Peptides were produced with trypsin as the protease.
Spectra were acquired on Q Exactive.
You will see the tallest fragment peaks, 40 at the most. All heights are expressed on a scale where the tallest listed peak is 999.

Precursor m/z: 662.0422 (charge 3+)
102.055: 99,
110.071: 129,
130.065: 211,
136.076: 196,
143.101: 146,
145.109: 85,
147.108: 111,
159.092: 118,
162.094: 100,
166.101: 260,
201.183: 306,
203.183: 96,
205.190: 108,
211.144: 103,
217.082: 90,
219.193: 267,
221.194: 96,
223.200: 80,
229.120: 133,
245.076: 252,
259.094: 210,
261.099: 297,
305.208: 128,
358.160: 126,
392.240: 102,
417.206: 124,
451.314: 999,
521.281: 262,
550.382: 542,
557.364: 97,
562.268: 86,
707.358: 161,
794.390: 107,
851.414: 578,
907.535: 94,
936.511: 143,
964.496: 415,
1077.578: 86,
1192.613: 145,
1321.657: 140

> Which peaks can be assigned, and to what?
451.314,y1 +K(itraq8)
550.382,y2 +V
907.535,y5 +DEL
392.240,b1 +(itraq8)-S
521.281,b2 +E
707.358,b3 +W
794.390,b4 +S
851.414,b5 +G
964.496,b6 +L
1077.578,b7 +L
1192.613,b8 +D
1321.657,b9 +E
217.082,int. DE-CO
245.076,int. DE
358.160,int. LDE
102.055,immonium E
159.092,immonium W
305.208,whole tag

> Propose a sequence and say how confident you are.
* (itraq8)-SEWSGLLDELVK(itraq8) 99%

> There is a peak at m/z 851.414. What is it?
The signal at m/z 851.414 is annotated b5: the first 5 residues (SEWSG), charge 1+.

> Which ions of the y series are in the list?
y1, y2 and y5.

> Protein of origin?
ATP-dependent 6-phosphofructokinase (PFK, A0A142G5I6), residues 130 to 141.

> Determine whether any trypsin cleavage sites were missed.
No missed cleavages.